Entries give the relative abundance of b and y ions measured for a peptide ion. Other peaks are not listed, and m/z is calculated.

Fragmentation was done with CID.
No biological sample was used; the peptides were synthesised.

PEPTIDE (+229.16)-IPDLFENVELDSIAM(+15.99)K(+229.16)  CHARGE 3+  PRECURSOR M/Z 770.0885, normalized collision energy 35
297.678 | 200 = y3++
343.254 | 800 = b1
376.276 | 2800 = y1
397.736 | 300 = y5++
440.307 | 200 = b2
455.249 | 100 = y6++
511.791 | 200 = y7++
523.311 | 3101 = y2
555.334 | 200 = b3
576.313 | 700 = y8++
594.348 | 10000 = y3
625.847 | 400 = y9++
668.418 | 900 = b4
682.868 | 600 = y10++
707.432 | 1200 = y4
794.464 | 1000 = y5
815.486 | 1200 = b5
820.924 | 300 = y12++
877.466 | 400 = y13++
909.491 | 1400 = y6
934.979 | 100 = y14++
944.529 | 900 = b6
983.506 | 100 = y15++
1022.575 | 500 = y7
1058.572 | 800 = b7
1151.618 | 300 = y8
1157.640 | 1899 = b8
1286.683 | 900 = b9
1399.767 | 200 = b10
1514.794 | 200 = b11
1601.826 | 200 = b12

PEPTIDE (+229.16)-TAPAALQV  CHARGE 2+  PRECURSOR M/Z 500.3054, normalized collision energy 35
246.145 | 2424 = y2
359.229 | 909 = y3
402.255 | 1212 = b2
430.266 | 303 = y4
570.345 | 1212 = b4
598.356 | 909 = y6
641.382 | 10000 = b5
754.466 | 6967 = b6

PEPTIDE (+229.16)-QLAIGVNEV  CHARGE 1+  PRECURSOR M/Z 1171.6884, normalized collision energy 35
358.229 | 2100 = b1
471.313 | 4700 = b2
542.350 | 9399 = b3
630.346 | 300 = y6
655.434 | 10000 = b4
701.383 | 100 = y7
712.456 | 7998 = b5
811.524 | 9302 = b6
814.467 | 400 = y8
925.567 | 4600 = b7
1054.609 | 9702 = b8

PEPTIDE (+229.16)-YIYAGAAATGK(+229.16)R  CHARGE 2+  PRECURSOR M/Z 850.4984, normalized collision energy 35
393.234 | 7358 = b1
506.318 | 5850 = b2
516.312 | 189 = y9++
597.843 | 378 = y10++
654.385 | 755 = y11++
669.381 | 4341 = b3
690.446 | 566 = y4
740.418 | 189 = b4
761.483 | 3396 = y5
763.443 | 1510 = b11++
797.440 | 5474 = b5
832.520 | 5474 = y6
868.477 | 2264 = b6
903.557 | 3020 = y7
939.514 | 1510 = b7
960.579 | 755 = y8
1031.616 | 7358 = y9
1194.679 | 10000 = y10
1307.763 | 4717 = y11
1525.878 | 1132 = b11

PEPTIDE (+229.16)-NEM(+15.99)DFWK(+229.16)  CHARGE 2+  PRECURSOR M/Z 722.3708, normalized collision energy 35
344.213 | 1000 = b1
376.276 | 2400 = y1
473.256 | 2800 = b2
562.355 | 1600 = y2
620.291 | 400 = b3
709.423 | 10000 = y3
735.318 | 4199 = b4
824.450 | 1100 = y4
882.386 | 900 = b5
971.486 | 900 = y5
1068.466 | 1100 = b6
1100.528 | 500 = y6

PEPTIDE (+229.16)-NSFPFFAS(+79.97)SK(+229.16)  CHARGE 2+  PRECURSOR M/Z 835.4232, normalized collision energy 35
344.213 | 1400 = b1
376.276 | 3301 = y1
424.709 | 200 = y5++
431.245 | 2200 = b2
463.308 | 6602 = y2
498.244 | 100 = y6++
546.770 | 300 = y7++
578.314 | 10000 = b3
620.304 | 200 = y8++
630.306 | 1100 = y3
663.820 | 600 = y9++
675.366 | 600 = b4
701.343 | 2200 = y4
822.435 | 1300 = b5
848.412 | 700 = y5
969.503 | 2400 = b6
995.480 | 3799 = y6
1040.540 | 1899 = b7
1092.533 | 6201 = y7
1207.539 | 200 = b8
1239.601 | 700 = y8
1294.571 | 1300 = b9
1326.633 | 900 = y9

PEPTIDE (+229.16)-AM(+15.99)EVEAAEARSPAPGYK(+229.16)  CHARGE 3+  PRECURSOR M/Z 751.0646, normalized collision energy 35
301.207 | 300 = b1
347.210 | 300 = y4++
376.276 | 500 = y1
474.771 | 100 = y7++
539.339 | 200 = y2
552.822 | 100 = y8++
577.285 | 400 = b3
588.340 | 10000 = y9++
596.361 | 200 = y3
652.329 | 1200 = b10++
676.354 | 200 = b4
688.380 | 400 = y11++
693.413 | 2500 = y4
695.845 | 600 = b11++
723.899 | 4299 = y12++
764.450 | 200 = y5
779.890 | 500 = b13++
788.420 | 600 = y13++
805.396 | 700 = b5
837.954 | 1600 = y14++
861.503 | 1899 = y6
876.433 | 300 = b6
902.476 | 600 = y15++
938.459 | 200 = b16++
947.471 | 700 = b7
948.535 | 1300 = y7
975.993 | 500 = y16++
1076.513 | 1801 = b8
1147.550 | 100 = b9

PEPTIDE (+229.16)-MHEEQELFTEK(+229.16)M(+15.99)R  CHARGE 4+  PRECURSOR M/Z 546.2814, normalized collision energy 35
249.638 | 1428 = b2++
314.160 | 4761 = b3++
340.210 | 952 = y3++
361.211 | 1428 = b1
378.681 | 6191 = b4++
404.731 | 476 = y4++
433.571 | 952 = y8+++
442.710 | 8096 = b5++
455.255 | 3333 = y5++
498.270 | 9048 = b2
507.232 | 8569 = b6++
528.789 | 9048 = y6++
563.774 | 1904 = b7++
585.331 | 9048 = y7++
627.312 | 1904 = b3
649.852 | 10000 = y8++
713.882 | 10000 = y9++
756.355 | 2380 = b4
778.403 | 4285 = y10++
842.924 | 952 = y11++

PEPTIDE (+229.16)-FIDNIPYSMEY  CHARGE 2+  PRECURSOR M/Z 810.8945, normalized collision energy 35
311.124 | 300 = y2
377.239 | 100 = b1
442.164 | 200 = y3
490.323 | 300 = b2
529.196 | 300 = y4
605.350 | 200 = b3
692.260 | 300 = y5
719.393 | 1000 = b4
789.312 | 7202 = y6
832.477 | 10000 = b5
902.396 | 100 = y7
1092.593 | 1000 = b7
1131.466 | 200 = y9
1179.625 | 600 = b8
1310.665 | 900 = b9

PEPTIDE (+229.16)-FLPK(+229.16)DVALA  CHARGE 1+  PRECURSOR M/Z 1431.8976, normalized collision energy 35
490.323 | 600 = b2
845.529 | 100 = y6
942.582 | 6401 = y7
944.633 | 1300 = b4
1055.666 | 1899 = y8
1059.660 | 10000 = b5
1158.729 | 3799 = b6
1229.766 | 6001 = b7
1342.850 | 8398 = b8